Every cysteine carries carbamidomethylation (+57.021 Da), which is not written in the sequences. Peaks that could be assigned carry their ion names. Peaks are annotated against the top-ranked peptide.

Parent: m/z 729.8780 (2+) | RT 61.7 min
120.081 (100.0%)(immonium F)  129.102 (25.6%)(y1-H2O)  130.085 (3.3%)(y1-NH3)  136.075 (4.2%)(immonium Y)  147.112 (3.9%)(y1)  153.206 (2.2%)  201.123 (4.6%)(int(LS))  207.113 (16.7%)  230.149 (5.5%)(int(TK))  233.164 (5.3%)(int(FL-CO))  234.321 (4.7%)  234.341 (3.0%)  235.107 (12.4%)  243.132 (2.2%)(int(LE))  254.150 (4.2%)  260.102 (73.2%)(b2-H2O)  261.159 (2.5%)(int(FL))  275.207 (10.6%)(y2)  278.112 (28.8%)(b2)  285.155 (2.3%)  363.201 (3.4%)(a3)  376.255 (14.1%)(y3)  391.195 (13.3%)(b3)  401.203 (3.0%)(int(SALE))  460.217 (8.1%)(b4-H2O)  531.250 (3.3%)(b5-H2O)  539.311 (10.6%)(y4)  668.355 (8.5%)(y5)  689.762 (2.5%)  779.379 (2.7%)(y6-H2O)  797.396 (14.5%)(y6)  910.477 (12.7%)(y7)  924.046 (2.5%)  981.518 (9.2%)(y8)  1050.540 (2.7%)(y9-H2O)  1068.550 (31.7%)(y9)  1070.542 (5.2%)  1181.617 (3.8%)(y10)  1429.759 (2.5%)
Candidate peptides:
1. (carb)-SFLSALEEYTKK (firm)
Modifications: carbamylation on the N-terminus
Chemical formula: C66H103N15O22
Bond coverage: 10 of 11
Taxon: Homo sapiens

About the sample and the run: Biological source: Homo sapiens. MS/MS fragmentation: HCD.